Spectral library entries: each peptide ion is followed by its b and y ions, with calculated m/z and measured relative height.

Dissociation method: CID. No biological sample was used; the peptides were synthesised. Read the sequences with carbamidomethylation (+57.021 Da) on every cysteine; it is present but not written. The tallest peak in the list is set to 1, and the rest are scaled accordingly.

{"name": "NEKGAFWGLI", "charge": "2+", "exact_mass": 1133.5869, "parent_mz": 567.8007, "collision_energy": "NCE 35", "peak_mz": [244.093,245.186,302.207,372.188,417.201,446.258,488.287,500.246,502.253,510.779,635.355,647.315,763.414,833.394,890.416,891.509,1003.500], "I": [0.03,0.05,0.05,0.04,0.01,0.11,0.54,0.14,1.00,0.02,0.12,0.15,0.03,0.18,0.19,0.17,0.15], "ion": ["b_2","y_2","y_3","b_3","b_7++","y_8++","y_4","b_5","b_9++","y_9++","y_5","b_6","y_7","b_7","b_8","y_8","b_9"]}

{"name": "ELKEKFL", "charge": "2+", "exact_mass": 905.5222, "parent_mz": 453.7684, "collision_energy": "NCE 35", "peak_mz": [279.170,388.221,389.247,664.403], "I": [0.50,0.50,1.00,0.25], "ion": ["y_2","b_6++","y_6++","y_5"]}

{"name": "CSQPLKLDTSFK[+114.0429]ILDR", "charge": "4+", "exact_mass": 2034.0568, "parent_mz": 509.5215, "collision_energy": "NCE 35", "peak_mz": [175.119,248.070,258.661,290.146,357.684,376.129,379.730,403.230,414.226,441.242,453.264,471.739,473.181,483.940,496.780,516.314,521.635,522.263,544.952,547.304,553.986,565.779,582.647,586.265,596.672,604.817,620.989,625.683,639.313,661.359,714.360,725.407,758.452,760.382,816.924,827.444,830.475,905.520,942.471,1043.519,1130.551], "I": [0.19,0.08,0.05,0.29,0.12,0.17,0.46,0.98,0.05,0.05,0.30,0.29,0.12,0.02,0.13,1.00,0.04,0.09,0.33,0.43,0.50,0.12,0.11,0.18,0.05,0.06,0.31,0.17,0.22,0.09,0.06,0.10,0.13,0.11,0.03,0.02,0.05,0.03,0.03,0.02,0.03], "ion": ["y_1","b_2","y_4++","y_2","b_6++","b_3","y_5++","y_3","b_7++","y_10+++","y_6++","b_8++","b_4","y_11+++","y_7++","y_4","y_12+++","b_9++","b_13+++","y_8++","y_13+++","b_10++","b_14+++","b_5","y_14+++","y_9++","b_15+++","y_15+++","b_11++","y_10++","b_6","y_11++","y_5","b_12++","b_13++","b_7","y_13++","y_6","b_8","b_9","b_10"]}

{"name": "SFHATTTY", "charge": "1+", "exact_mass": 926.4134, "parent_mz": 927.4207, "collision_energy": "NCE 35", "peak_mz": [372.167,384.177,443.204,485.224,544.251,556.261,645.299,693.320,746.347,840.389], "I": [0.40,0.09,0.56,0.01,0.63,0.07,0.77,0.64,1.00,0.01], "ion": ["b_3","y_3","b_4","y_4","b_5","y_5","b_6","y_6","b_7","y_7"]}

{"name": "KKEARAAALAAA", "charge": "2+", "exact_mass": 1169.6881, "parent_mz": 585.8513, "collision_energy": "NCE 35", "peak_mz": [257.197,386.240,413.748,457.277,470.290,505.809,521.804,541.327,558.325,684.415,714.426,755.452,785.463,826.489,914.505,939.573,1010.611,1042.600], "I": [0.01,0.02,0.02,0.02,0.22,0.59,0.21,1.00,0.05,0.02,0.02,0.04,0.04,0.04,0.08,0.03,0.03,0.04], "ion": ["b_2","b_3","b_8++","b_4","b_9++","b_10++","y_11++","b_11++","y_7","b_6","y_8","b_7","y_9","b_8","y_10","b_9","b_10","y_11"]}

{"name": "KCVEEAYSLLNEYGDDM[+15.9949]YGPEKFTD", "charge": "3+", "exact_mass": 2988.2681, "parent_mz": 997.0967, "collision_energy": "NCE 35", "peak_mz": [382.161,388.201,484.213,510.256,517.244,540.755,552.239,597.297,639.298,646.286,654.319,695.777,717.324,718.840,736.351,777.309,793.373,800.372,828.882,841.830,880.387,886.396,898.851,943.909,955.393,956.436,967.419,1011.935,1017.427,1055.452,1080.503,1098.959,1103.471,1127.469,1136.983,1172.502,1175.996,1193.587,1218.498,1237.023,1240.517,1301.544,1304.565,1307.630,1333.525,1378.099,1390.547,1436.673,1553.610,1599.736,1682.653,1796.696], "I": [0.08,0.02,0.03,0.17,0.05,0.05,0.03,0.12,0.02,0.10,0.08,0.05,0.17,0.40,0.33,0.33,0.43,0.27,0.03,0.08,0.33,0.17,0.37,0.25,0.22,0.32,0.20,0.05,0.15,0.23,0.28,0.47,0.07,0.40,0.13,0.10,0.03,0.33,0.17,0.02,0.65,0.05,0.97,0.12,0.12,1.00,0.38,0.15,0.12,0.07,0.03,0.05], "ion": ["y_3","b_3","b_8++","y_4","b_4","b_9++","y_9++","b_10++","y_5","b_5","b_11++","y_12++","b_6","b_12++","y_6","y_13++","y_7","b_13++","b_14++","y_14++","b_7","b_15++","y_15++","b_16++","y_16++","y_8","b_8","y_17++","b_17++","y_18++","b_9","b_18++","y_9","b_19++","y_19++","y_20++","b_20++","b_10","y_10","y_21++","b_21++","y_22++","b_22++","b_11","y_11","b_23++","y_12","b_12","y_13","b_13","y_14","y_15"]}

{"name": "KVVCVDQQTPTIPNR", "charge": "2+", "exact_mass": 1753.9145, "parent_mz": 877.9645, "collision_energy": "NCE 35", "peak_mz": [289.162,327.239,386.215,415.215,487.270,499.299,527.786,585.299,586.338,600.346,685.361,697.399,701.365,714.849,764.383,798.447,813.917,829.424,926.505,957.482,1054.564,1058.530,1155.583,1169.591,1256.630,1268.659,1369.714,1428.690,1466.767,1527.758,1580.810,1626.827], "I": [0.02,0.03,0.95,0.04,0.03,0.07,0.01,0.02,0.10,0.05,0.01,0.89,0.49,0.02,0.04,0.34,0.05,0.08,0.16,0.15,0.62,0.44,0.02,0.36,0.06,0.13,1.00,0.21,0.01,0.13,0.06,0.04], "ion": ["y_2","b_3","y_3","b_7++","b_4","y_4","y_9++","y_10++","b_5","y_5","b_12++","y_6","b_6","y_12++","y_13++","y_7","y_14++","b_7","y_8","b_8","y_9","b_9","b_10","y_10","b_11","y_11","b_12","y_12","b_13","y_13","b_14","y_14"]}

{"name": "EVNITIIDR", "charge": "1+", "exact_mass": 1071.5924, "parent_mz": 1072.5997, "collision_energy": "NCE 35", "peak_mz": [343.161,403.230,456.245,516.314,557.293,617.362,670.377,730.446,783.461,844.489,898.488,943.557], "I": [0.04,0.05,0.07,0.08,0.09,0.13,0.09,0.16,0.07,0.08,0.02,1.00], "ion": ["b_3","y_3","b_4","y_4","b_5","y_5","b_6","y_6","b_7","y_7","b_8","y_8"]}

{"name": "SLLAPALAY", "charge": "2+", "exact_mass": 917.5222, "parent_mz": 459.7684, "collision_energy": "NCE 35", "peak_mz": [182.081,201.123,253.118,314.207,366.202,385.245,437.239,534.292,553.334,605.329,666.419,718.413,737.456], "I": [0.70,0.06,0.23,0.14,0.03,0.58,0.11,0.88,0.08,0.11,0.38,0.15,1.00], "ion": ["y_1","b_2","y_2","b_3","y_3","b_4","y_4","y_5","b_6","y_6","b_7","y_7","b_8"]}

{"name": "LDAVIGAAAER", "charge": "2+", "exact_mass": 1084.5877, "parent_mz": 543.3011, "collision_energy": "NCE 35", "peak_mz": [175.119,229.118,300.155,304.162,344.193,375.199,399.224,429.246,446.236,486.759,512.308,517.273,569.329,574.294,640.366,687.378,711.404,782.441,786.447,857.484,911.483,972.511], "I": [0.06,0.09,0.17,0.06,0.03,0.13,0.46,0.12,0.19,0.08,0.51,0.16,0.10,1.00,0.13,0.88,0.12,0.07,0.09,0.15,0.08,0.01], "ion": ["y_1","b_2","b_3","y_2","y_7++","y_3","b_4","y_9++","y_4","y_10++","b_5","y_5","b_6","y_6","b_7","y_7","b_8","b_9","y_8","y_9","b_10","y_10"]}

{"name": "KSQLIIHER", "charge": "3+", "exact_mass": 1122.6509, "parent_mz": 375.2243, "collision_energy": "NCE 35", "peak_mz": [175.119,216.134,221.114,277.656,304.162,334.198,344.193,390.740,410.756,441.220,454.769,457.277,475.277,498.285,554.305,570.361,667.389,683.445,780.473], "I": [0.21,0.10,0.28,0.24,0.21,0.07,0.03,0.10,0.10,0.62,0.07,0.21,0.10,1.00,0.48,0.21,0.10,0.03,0.07], "ion": ["y_1","b_2","y_3++","y_4++","y_2","y_5++","b_3","y_6++","b_7++","y_3","y_7++","b_4","b_8++","y_8++","y_4","b_5","y_5","b_6","y_6"]}

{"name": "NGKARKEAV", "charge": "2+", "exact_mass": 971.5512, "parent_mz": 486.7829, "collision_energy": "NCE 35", "peak_mz": [172.072,186.106,189.123,300.167,301.685,318.166,328.204,337.203,371.204,392.725,401.251,428.243,429.761,446.261,527.305,602.362,655.400,673.399,784.442,801.494,855.480], "I": [0.03,0.03,0.05,0.05,0.01,0.02,0.10,0.02,0.15,0.30,0.33,1.00,0.41,0.07,0.05,0.10,0.16,0.51,0.04,0.04,0.03], "ion": ["b_2","b_4++","y_2","b_3","y_5++","y_3","b_6++","y_6++","b_4","b_7++","y_7++","b_8++","y_8++","y_4","b_5","y_5","b_6","y_6","b_7","y_7","b_8"]}

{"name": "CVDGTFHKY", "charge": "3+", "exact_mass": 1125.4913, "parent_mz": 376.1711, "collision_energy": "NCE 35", "peak_mz": [182.081,224.121,260.106,297.655,310.176,348.179,376.690,409.169,432.155,434.203,447.235,473.216,483.738,533.202,594.303], "I": [0.08,0.04,0.14,0.12,0.10,0.06,0.01,0.02,0.01,1.00,0.17,0.17,0.24,0.03,0.07], "ion": ["y_1","y_3++","b_2","y_4++","y_2","y_5++","y_6++","b_7++","b_4","y_7++","y_3","b_8++","y_8++","b_5","y_4"]}